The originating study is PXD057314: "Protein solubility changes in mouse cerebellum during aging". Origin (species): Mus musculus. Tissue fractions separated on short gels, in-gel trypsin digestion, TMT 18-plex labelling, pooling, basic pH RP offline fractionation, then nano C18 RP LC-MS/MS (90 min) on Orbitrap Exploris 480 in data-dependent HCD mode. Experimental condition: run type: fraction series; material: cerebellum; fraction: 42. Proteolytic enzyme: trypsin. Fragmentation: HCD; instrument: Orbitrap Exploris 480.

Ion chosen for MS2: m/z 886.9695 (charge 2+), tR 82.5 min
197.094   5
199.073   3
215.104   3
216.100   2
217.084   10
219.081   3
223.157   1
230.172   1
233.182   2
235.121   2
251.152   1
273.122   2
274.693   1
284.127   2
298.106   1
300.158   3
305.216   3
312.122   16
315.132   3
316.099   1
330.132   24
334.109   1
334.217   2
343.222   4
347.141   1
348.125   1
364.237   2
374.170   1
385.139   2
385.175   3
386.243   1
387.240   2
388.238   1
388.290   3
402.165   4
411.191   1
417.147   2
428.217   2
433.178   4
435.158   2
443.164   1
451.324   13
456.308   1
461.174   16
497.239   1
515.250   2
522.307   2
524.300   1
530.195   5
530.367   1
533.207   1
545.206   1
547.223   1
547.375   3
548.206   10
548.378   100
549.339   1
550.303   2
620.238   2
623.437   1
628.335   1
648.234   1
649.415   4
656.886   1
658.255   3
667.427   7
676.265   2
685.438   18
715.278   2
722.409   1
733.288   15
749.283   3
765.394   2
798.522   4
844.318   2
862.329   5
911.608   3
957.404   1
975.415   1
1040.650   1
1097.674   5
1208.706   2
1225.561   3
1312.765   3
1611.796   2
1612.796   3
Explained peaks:
- y1 +K[TMTpro], 451.324
- y2 +P, 548.378
- y3 +H, 685.438
- y4 +I, 798.522
- y5 +L, 911.608
- y6 +E, 1040.650
- y7 +G, 1097.674
- y7(2+), 549.339
- y9 +SQ, 1312.765
- y9(2+), 656.886
- y10(2+) +M, 722.409
- b2 +[Acetyl]-AT, 215.104
- b3 +D, 330.132
- b4 +M, 461.174
- b5 +S, 548.206
- b6 +Q, 676.265
- b7 +G, 733.288
- b8 +E, 862.329
- b9 +L, 975.415
- b11 +IH, 1225.561
- y2-18, 530.367
- y3-18, 667.427
- y8-17, 1208.706
- b2-18, 197.094
- b3-18, 312.122
- b4-18, 443.164
- b5-18, 530.195
- b6-18, 658.255
- b7-18, 715.278
- b8-18, 844.318
- b9-18, 957.404
- a4, 433.178
- TD-18 internal, 199.073
- SQ internal, 216.100
- TD internal, 217.084
- MS internal, 219.081
- IH-28 internal, 223.157
- HP internal, 235.121
- IH internal, 251.152
- SQG internal, 273.122
- GEL internal, 300.158
- QGE internal, 315.132
- DMS-18 internal, 316.099
- DMS internal, 334.109
- MSQ internal, 347.141
- TDM internal, 348.125
- LIH internal, 364.237
- SQGE internal, 402.165
- QGEL internal, 428.217
- TDMS internal, 435.158
- tag ion, 305.216
Putative IDs:
1. [Acetyl]-ATDMSQGELIHPK[TMTpro]	high
Mods: acetylation on the N-terminus and a TMTpro tag on K13; Elemental formula: C70[13C]7H126N18[15N]2O25S; Theoretical neutral mass: 1771.9099 Da; Precursor error: +8.2 ppm; Share of listed intensity explained: 84%; Cleavages seen: 11 of 12; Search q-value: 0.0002; From protein: Heterochromatin protein 1-binding protein 3 (Hp1bp3, Q3TEA8); Location: 2-14; Species: Mus musculus